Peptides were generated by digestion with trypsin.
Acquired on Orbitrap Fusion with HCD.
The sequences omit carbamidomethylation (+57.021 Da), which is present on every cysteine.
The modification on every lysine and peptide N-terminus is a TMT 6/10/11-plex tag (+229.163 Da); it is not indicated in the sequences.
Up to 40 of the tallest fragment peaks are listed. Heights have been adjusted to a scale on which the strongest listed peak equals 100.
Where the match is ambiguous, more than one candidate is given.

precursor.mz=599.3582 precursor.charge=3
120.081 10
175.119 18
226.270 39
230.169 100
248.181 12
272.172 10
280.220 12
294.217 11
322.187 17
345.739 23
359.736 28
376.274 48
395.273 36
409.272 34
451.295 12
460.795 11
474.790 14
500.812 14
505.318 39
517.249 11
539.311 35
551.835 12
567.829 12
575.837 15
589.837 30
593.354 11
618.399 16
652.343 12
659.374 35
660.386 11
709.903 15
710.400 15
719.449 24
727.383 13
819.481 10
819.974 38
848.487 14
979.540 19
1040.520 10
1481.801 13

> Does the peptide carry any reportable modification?
No reportable modification.

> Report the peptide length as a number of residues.
9 residues.

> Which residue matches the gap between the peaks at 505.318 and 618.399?
Difference 113.081, in line with leucine or isoleucine (L/I) (residue mass 113.084).

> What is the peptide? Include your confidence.
KMVMETIEK
Match probability: 99%
Alternatives: none in contention

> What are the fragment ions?
| m/z | ion |
|---|---|
| 230.169 | intact tag |
| 294.217 | b1²⁺ |
| 359.736 | b2²⁺ |
| 376.274 | y1 |
| 409.272 | b3²⁺ |
| 474.790 | b4²⁺ |
| 505.318 | y2 |
| 539.311 | b5²⁺ |
| 589.837 | b6²⁺ |
| 593.354 | parent-H2O³⁺ |
| 618.399 | y3 |
| 719.449 | y4 |
| 848.487 | y5 |
| 979.540 | y6 |

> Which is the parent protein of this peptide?
Splicing factor 3B subunit 1 (SF3B1, O75533), residues 866 to 874.